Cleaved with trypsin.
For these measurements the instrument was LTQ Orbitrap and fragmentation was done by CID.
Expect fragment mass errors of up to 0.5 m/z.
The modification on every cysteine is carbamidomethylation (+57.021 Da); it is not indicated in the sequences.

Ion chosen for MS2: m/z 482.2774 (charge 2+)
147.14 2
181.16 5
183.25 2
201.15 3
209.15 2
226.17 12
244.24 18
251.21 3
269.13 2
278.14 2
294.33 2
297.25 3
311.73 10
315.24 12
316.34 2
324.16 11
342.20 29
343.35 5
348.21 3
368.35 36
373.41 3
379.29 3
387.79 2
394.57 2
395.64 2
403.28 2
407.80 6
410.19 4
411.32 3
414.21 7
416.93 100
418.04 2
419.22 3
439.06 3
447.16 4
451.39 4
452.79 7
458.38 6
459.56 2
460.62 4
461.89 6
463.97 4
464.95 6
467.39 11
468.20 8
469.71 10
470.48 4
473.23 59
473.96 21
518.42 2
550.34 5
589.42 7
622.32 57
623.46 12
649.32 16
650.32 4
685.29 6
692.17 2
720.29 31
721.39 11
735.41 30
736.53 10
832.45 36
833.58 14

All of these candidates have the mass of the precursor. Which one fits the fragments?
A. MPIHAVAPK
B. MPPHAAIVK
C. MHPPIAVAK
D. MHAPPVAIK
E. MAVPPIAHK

The answer is A.

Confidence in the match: almost certain, 99%
Peak identities: y(1) at 147.14, y(2) at 244.24, y(3) at 315.24, y(4) at 414.21, y(6) at 622.32, y(6)++ at 311.73, y(7) at 735.41, y(7)++ at 368.35, y(8) at 832.45, y(8)++ at 416.93, b(3) at 342.20, b(5) at 550.34, b(6) at 649.32, b(7) at 720.29, y(2)-H2O at 226.17, y(3)-H2O at 297.25, b(3)-H2O at 324.16, a(2) at 201.15, precursor-H2O++ at 473.23, y(6) M+1 at 623.46, b(6) M+1 at 650.32, b(7) M+1 at 721.39, y(7) M+1 at 736.53, y(8) M+1 at 833.58